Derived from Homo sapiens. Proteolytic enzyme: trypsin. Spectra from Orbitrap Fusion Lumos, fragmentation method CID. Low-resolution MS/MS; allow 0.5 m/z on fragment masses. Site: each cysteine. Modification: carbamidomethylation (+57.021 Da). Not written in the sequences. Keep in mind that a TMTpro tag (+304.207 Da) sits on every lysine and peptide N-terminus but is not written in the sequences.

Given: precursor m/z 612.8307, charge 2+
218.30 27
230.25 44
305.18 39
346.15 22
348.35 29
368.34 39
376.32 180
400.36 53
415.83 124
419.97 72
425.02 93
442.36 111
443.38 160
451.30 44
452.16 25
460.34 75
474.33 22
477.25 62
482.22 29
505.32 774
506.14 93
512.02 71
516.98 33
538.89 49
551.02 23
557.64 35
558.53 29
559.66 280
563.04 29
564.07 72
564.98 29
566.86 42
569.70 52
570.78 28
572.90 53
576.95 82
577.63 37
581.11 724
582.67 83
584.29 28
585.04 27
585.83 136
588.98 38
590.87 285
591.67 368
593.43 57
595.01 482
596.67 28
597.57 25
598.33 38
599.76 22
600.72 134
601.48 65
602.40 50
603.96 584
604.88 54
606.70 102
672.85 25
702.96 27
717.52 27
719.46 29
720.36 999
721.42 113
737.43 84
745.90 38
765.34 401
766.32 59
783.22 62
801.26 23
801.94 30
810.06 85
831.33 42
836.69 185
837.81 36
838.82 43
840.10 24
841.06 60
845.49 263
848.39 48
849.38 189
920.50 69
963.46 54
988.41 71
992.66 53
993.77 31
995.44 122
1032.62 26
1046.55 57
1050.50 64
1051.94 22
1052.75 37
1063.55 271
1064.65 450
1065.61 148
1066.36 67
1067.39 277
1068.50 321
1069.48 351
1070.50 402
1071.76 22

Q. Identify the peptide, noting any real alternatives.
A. AEPYPTSR
Certainty: high, 99%

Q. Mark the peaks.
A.
ion	m/z
y(3)-NH3	346.15
b(1)	376.32
y(4)	460.34
a(2)	477.25
b(2)	505.32
b(2) isotope	506.14
b(3)-H2O	584.29
precursor-H2O^2+	603.96
y(6)	720.36
y(6) isotope	721.42
a(4)	737.43
b(4)	765.34
b(4) isotope	766.32
y(7)	849.38
b(6)	963.46
b(7)	1050.50

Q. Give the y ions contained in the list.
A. y4, y6 and y7.

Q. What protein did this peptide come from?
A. COUP transcription factor 2 (NR2F2, P24468), residues 188 to 195 (shared; other genes: 1).